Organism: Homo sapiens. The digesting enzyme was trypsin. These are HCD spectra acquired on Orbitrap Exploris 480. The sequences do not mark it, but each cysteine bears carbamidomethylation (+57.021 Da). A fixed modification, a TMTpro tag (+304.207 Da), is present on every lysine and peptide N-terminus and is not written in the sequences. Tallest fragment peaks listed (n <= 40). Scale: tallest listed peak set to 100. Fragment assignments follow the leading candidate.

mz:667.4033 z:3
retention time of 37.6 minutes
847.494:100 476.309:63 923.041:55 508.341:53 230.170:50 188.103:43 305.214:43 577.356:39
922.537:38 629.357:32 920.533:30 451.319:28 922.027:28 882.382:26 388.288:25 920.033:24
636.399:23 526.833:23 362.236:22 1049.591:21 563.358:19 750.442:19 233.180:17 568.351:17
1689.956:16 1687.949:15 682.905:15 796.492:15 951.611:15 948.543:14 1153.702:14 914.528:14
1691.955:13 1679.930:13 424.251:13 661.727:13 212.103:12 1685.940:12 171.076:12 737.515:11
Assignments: 451.32 (y_1 +K) | 508.34 (y_2 +G) | 636.40 (y_3 +Q) | 750.44 (y_4 +N) | 847.49 (y_5 +P) | 424.25 (y_5++) | 948.54 (y_6 +T) | 1049.59 (y_7 +T) | 737.52 (b_1 +K) | 951.61 (b_3 +VD) | 476.31 (b_3++) | 526.83 (b_4++ +T) | 1153.70 (b_5 +T) | 577.36 (b_5++) | 682.91 (b_7++ +PN) | 568.35 (b_5-H2O++) | 661.73 (prec-NH3+++) | 212.10 (PN internal) | 305.21 (intact tag)
Peptide: KVDTTPNQGK
Match probability: 0.99
Modifications: only the fixed ones
Formula: C69[13C]21H153N17[15N]6O26
Monoisotopic mass: 1999.1884 Da
Precursor mass error: -0.2 ppm
Intensity explained: 51%